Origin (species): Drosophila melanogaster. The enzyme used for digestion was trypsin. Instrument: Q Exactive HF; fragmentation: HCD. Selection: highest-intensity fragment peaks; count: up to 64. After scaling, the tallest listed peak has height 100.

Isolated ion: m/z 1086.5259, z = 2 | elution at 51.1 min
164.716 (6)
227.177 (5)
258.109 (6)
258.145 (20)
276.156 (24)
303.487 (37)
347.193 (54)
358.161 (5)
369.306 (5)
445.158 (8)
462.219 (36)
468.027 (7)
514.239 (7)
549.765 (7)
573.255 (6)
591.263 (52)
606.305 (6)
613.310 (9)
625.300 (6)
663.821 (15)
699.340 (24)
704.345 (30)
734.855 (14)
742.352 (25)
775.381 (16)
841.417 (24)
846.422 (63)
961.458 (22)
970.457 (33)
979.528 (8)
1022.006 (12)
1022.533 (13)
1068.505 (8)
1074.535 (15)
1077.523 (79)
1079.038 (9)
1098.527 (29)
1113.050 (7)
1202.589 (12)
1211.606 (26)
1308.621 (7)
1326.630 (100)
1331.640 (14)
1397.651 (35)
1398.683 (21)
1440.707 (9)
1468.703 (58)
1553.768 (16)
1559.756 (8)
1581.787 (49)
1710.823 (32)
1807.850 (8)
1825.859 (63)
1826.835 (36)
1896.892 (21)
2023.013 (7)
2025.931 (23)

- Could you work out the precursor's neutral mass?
  Subtract 1.00728 from the m/z and multiply the result by 2: 2171.037 Da.

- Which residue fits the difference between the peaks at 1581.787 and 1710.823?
  The two peaks differ by 129.036; this matches glutamate (E), residue mass 129.043.

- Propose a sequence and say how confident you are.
    ENNRVEVEQLDAAIEDAEK	firm, 99%

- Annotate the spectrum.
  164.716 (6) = ?
227.177 (5) = ?
258.109 (6) = internal EQ
258.145 (20) = y2-H2O
276.156 (24) = y2
303.487 (37) = ?
347.193 (54) = y3
358.161 (5) = internal EVE
369.306 (5) = ?
445.158 (8) = internal EDAE
462.219 (36) = y4
468.027 (7) = ?
514.239 (7) = b4
549.765 (7) = b9²⁺
573.255 (6) = y5-H2O
591.263 (52) = y5
606.305 (6) = b10²⁺
613.310 (9) = b5
625.300 (6) = ?
663.821 (15) = b11²⁺
699.340 (24) = b12²⁺
704.345 (30) = y6
734.855 (14) = b13²⁺
742.352 (25) = b6
775.381 (16) = y7
841.417 (24) = b7
846.422 (63) = y8
961.458 (22) = y9
970.457 (33) = b8
979.528 (8) = ?
1022.006 (12) = y18²⁺
1022.533 (13) = ?
1068.505 (8) = ?
1074.535 (15) = y10
1077.523 (79) = precursor-H2O²⁺
1079.038 (9) = ?
1098.527 (29) = b9
1113.050 (7) = ?
1202.589 (12) = y11
1211.606 (26) = b10
1308.621 (7) = b11-H2O
1326.630 (100) = b11
1331.640 (14) = y12
1397.651 (35) = b12
1398.683 (21) = ?
1440.707 (9) = a13
1468.703 (58) = b13
1553.768 (16) = ?
1559.756 (8) = y14
1581.787 (49) = b14
1710.823 (32) = b15
1807.850 (8) = b16-H2O
1825.859 (63) = b16
1826.835 (36) = ?
1896.892 (21) = b17
2023.013 (7) = ?
2025.931 (23) = b18

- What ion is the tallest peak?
  You are looking at b11 at m/z 1326.630, which corresponds to the first 11 residues (ENNRVEVEQLD), charge 1+.

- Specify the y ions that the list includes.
  y2, y3, y4, y5, y6, y7, y8, y9, y10, y11, y12, y14 and y18.